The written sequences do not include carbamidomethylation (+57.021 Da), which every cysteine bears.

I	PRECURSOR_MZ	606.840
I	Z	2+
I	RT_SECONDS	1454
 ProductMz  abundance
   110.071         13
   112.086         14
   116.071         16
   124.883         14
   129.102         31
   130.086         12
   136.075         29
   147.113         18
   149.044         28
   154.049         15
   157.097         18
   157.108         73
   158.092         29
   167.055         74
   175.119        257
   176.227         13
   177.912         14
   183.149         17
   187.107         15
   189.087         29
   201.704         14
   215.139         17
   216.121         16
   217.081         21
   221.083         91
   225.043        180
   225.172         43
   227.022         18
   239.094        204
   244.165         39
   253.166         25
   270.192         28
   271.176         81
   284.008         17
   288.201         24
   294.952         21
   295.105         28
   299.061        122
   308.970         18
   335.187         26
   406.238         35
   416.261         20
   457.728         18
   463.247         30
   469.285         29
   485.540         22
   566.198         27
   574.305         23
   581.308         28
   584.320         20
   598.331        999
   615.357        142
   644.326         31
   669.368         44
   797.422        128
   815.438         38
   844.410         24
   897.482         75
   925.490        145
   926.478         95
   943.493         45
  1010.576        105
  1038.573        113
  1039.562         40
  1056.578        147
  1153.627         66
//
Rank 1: RLQQAEAQLR
Certainty: 0.90
Also possible: -
Modified residues: none
Elemental formula: C50H89N19O16
Intensity explained: 60%
Order not shown by the fragments: Q4-A7
Interpreted peaks: 598.331 parent-NH3++, 175.119 y1+, 1056.578 y9+, 925.490 b8+, 797.422 b7+, 1038.573 b9+, 1010.576 a9+, 926.478 y8-NH3+, 271.176 y2-NH3+, 157.108 y1-H2O+, 943.493 y8+, 669.368 y6-H2O+, 1039.562 y9-NH3+, 815.438 y7+, 463.247 b8++, 158.092 y1-NH3+, 469.285 y4-H2O+, 270.192 b2+, 335.187 y6-H2O++, 253.166 b2-NH3+, 288.201 y2+, 416.261 y3+, 112.086 R-NH3 immonium

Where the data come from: Organism of origin: Homo sapiens. The experiment used HCD for fragmentation.